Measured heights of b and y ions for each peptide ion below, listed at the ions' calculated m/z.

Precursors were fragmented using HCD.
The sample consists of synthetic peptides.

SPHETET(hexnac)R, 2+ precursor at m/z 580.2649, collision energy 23
322.151(20) <b3>
488.223(999) <y6^2>
536.749(20) <y7^2>
709.336(20) <y4>
838.379(30) <y5>
975.438(20) <y6>

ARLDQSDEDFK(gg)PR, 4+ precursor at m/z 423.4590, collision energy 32
136.589(50) <y2^2>
175.119(190) <y1>
228.146(160) <b2>
228.632(30) <b4^2>
257.658(10) <y3^2>
272.172(999) <y2>
331.193(30) <y4^2>
341.230(70) <b3>
456.257(480) <b4>
506.239(10) <b12^3>
514.310(220) <y3>
584.315(120) <b5>
661.378(190) <y4>
671.347(30) <b6>
776.405(180) <y5>
786.374(40) <b7>
905.448(40) <y6>
1020.474(10) <y7>
1030.444(20) <b9>

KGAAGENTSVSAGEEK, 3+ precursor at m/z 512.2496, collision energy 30
147.113(30) <y1>
257.161(10) <b3>
276.155(110) <y2>
310.648(60) <y6^2>
314.656(20) <b7^2>
328.198(50) <b4>
360.182(20) <y7^2>
365.180(70) <b8^2>
385.219(30) <b5>
405.198(20) <y3>
408.696(10) <b9^2>
462.219(240) <y4>
501.746(30) <b11^2>
514.262(130) <b6>
533.257(220) <y5>
620.289(999) <y6>
628.305(200) <b7>
719.357(420) <y7>
729.353(140) <b8>
806.389(210) <y8>
816.385(180) <b9>
907.437(20) <y9>
915.453(40) <b10>

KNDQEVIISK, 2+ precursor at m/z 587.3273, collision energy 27
147.113(240) <y1>
234.145(999) <y2>
243.145(100) <b2>
347.229(380) <y3>
357.674(30) <b6^2>
358.172(180) <b3>
414.217(90) <b7^2>
460.313(190) <y4>
514.275(60) <b9^2>
523.280(50) <y9^2>
559.381(100) <y5>
615.273(100) <b5>
688.424(100) <y6>
714.342(260) <b6>
816.483(200) <y7>
827.426(639) <b7>
931.509(330) <y8>
940.510(629) <b8>
1027.542(200) <b9>
1045.552(909) <y9>

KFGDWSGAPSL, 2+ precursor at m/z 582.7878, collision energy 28
132.102(100) <y1>
219.134(80) <y2>
276.171(10) <b2>
316.187(989) <y3>
387.224(20) <y4>
425.198(40) <b8^2>
448.219(40) <b4>
473.725(40) <b9^2>
517.241(20) <b10^2>
634.298(40) <b5>
721.330(60) <b6>
778.352(80) <b7>
832.384(30) <y8>
849.389(999) <b8>
1033.474(120) <b10>

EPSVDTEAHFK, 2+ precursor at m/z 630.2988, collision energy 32
147.113(100) <y1>
227.103(20) <b2>
294.181(220) <y2>
424.201(40) <y7^2>
431.240(240) <y3>
473.735(40) <y8^2>
502.277(210) <y4>
517.251(30) <y9^2>
565.777(110) <y10^2>
631.320(140) <y5>
732.367(400) <y6>
847.394(999) <y7>
946.463(130) <y8>
1033.495(290) <y9>

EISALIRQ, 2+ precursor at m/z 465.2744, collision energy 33
147.076(40) <y1>
243.134(60) <b2>
265.176(40) <y4^2>
303.178(160) <y2>
330.166(20) <b3>
416.262(350) <y3>
529.346(430) <y4>
600.383(250) <y5>
687.415(999) <y6>
783.472(10) <b7>
800.499(30) <y7>

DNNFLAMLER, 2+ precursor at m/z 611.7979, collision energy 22
175.119(80) <y1>
230.077(310) <b2>
304.162(140) <y2>
344.120(320) <b3>
417.246(220) <y3>
491.188(440) <b4>
497.263(80) <y8^2>
548.286(430) <y4>
554.284(20) <y9^2>
604.273(150) <b5>
619.323(999) <y5>
675.310(80) <b6>
732.407(909) <y6>
806.350(30) <b7>
879.476(280) <y7>
919.434(20) <b8>
993.519(250) <y8>